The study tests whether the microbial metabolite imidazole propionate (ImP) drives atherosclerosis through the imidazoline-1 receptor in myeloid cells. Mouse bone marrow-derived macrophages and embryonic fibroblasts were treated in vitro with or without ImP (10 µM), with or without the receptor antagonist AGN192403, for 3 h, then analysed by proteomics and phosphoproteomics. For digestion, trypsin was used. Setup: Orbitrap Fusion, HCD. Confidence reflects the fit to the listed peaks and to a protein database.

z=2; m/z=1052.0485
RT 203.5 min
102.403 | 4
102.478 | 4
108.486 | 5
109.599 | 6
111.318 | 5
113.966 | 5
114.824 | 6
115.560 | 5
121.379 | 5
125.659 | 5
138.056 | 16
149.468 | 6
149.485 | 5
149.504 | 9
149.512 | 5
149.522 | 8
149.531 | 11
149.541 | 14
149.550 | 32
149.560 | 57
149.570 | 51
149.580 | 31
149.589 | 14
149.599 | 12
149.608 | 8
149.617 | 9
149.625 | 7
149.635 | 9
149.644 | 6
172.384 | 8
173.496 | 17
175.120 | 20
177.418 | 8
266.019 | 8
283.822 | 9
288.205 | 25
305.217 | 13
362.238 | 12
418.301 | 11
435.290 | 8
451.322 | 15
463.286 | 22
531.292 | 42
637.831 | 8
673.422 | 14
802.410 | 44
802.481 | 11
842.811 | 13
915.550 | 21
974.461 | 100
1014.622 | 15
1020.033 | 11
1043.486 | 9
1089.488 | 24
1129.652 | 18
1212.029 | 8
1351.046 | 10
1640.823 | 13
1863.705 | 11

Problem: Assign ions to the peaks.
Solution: 175.120: y1, 288.205: y2, 531.292: y4, 802.410: y7, 974.461: y9, 1089.488: y10, 1640.823: y15, 362.238: b1, 463.286: b2, 673.422: b4, 915.550: b6, 1014.622: b7, 1129.652: b8, 435.290: a2, 305.217: intact tag

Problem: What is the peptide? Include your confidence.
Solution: [TMTpro]-GTPLELVN[Deamidated]GDGVDNEIR 0.99

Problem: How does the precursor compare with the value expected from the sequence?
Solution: Error in ppm: +0.4 (calculated m/z 1052.0481).

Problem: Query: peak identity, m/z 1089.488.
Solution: m/z 1089.488 represents y10, namely the last 10 residues (NGDGVDNEIR), charge 1+.